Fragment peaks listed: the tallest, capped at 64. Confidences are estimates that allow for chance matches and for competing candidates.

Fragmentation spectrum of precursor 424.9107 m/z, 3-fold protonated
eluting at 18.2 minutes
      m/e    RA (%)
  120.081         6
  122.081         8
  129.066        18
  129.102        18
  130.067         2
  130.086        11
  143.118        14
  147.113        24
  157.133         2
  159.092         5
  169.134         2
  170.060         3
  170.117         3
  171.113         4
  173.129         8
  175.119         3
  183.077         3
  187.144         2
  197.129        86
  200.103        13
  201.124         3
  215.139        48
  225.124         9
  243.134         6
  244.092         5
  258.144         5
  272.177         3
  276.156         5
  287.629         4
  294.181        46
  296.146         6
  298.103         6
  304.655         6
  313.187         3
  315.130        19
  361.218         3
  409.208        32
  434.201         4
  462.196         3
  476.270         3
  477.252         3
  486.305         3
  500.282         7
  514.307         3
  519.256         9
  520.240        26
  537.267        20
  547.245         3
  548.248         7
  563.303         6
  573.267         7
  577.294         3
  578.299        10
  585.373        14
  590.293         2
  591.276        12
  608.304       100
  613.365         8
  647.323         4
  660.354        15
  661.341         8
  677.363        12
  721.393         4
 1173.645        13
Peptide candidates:
- VSNK(+14.02)GLPSSIEK (confidence 0.35)
Measured neutral mass: 1271.710 Da
Fragment ions: 147.11 y1; 129.10 y1-H2O; 660.35 y6; 585.37 a6; 1173.65 y11; 130.09 y1-NH3; 613.37 b6; 500.28 b5; 563.30 y5; 258.14 y2-H2O; 276.16 y2; 476.27 y4; 130.07 y2-NH3²⁺

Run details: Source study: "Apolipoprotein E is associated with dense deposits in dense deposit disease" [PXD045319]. The origin of the sample is Homo sapiens. Proteins were proteolysed with trypsin.